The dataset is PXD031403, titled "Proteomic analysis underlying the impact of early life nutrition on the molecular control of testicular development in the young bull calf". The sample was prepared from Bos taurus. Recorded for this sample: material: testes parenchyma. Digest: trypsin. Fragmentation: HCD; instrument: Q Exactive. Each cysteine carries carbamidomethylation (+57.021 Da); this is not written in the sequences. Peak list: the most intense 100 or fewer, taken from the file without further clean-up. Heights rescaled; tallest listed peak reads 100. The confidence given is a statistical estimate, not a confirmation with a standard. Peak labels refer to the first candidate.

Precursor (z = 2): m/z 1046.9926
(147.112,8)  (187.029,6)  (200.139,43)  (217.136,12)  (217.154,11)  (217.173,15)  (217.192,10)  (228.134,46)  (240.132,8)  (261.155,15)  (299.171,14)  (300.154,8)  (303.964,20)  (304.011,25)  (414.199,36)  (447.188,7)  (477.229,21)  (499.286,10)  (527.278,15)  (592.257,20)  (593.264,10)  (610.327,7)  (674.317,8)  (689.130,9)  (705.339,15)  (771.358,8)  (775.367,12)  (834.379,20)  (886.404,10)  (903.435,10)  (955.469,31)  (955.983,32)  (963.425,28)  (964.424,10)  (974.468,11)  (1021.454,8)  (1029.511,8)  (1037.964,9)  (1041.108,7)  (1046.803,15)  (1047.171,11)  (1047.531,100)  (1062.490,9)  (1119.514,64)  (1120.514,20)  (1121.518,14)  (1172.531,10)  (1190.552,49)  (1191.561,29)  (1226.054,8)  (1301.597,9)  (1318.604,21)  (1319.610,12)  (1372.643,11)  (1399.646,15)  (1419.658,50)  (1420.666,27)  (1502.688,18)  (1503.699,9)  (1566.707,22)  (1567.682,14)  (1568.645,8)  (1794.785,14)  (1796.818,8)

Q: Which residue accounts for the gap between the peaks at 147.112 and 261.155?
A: For a gap of 114.043, the match is asparagine (N), with residue mass 114.043.

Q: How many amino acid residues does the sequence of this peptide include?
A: 19 residues long.

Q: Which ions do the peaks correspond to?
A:
y_1 147.112
y_2 261.155
y_4 477.229
y_5 592.257
y_6 705.339
y_7 834.379
y_8 963.425
y_9 1062.490
y_10 1119.514
y_11 1190.552
y_12 1318.604
y_13 1419.658
y_14 1566.707
y_16 1794.785
b_2 228.134
b_3 299.171
b_4 414.199
b_5 527.278
b_6 674.317
b_7 775.367
b_9 974.468
y_11-H2O 1172.531
y_12-NH3 1301.597
y_14-CH4SO 1502.688
b_8-NH3 886.404
a_2 200.139
a_5 499.286
internal IAD 300.154
internal ADLM[Oxidation] 447.188
y_5+i 593.264
y_8+i 964.424
y_10+i 1120.514
y_10+2i 1121.518
y_11+i 1191.561
y_12+i 1319.610
y_13+i 1420.666
y_14-CH4SO+i 1503.699

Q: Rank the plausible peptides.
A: NIADLM[Oxidation]TQAGVEELDSENK (confidence 99%)

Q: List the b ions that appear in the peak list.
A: b2, b3, b4, b5, b6, b7 and b9.